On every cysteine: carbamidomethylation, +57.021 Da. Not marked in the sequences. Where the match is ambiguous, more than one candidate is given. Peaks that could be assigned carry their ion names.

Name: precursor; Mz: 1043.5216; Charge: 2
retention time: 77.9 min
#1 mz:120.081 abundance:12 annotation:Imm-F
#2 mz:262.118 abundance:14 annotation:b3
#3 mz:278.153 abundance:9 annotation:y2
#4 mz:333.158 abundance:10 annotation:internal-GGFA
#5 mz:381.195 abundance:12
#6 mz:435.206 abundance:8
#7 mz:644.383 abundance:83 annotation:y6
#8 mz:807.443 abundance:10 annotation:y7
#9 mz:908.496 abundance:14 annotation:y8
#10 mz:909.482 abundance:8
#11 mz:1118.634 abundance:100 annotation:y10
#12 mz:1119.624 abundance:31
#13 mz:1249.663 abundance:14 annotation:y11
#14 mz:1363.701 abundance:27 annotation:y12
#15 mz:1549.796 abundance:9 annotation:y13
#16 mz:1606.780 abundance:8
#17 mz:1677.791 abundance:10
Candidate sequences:
1. FGGFAGWNMPITYPLGVMK, probability 99%
Modified residues: none; Elemental formula: C100H144N22O23S2; Monoisotopic mass: 2085.0216 Da; Intensity explained: 80%; Cleavages seen: 9 of 18; Protein's organism: Brucella abortus

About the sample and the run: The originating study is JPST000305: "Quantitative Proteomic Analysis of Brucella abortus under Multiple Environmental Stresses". Sample: Brucella abortus. Experimental condition: strain: 104-M; material: cells. Protein digestion was performed with trypsin. Instrument = Q Exactive.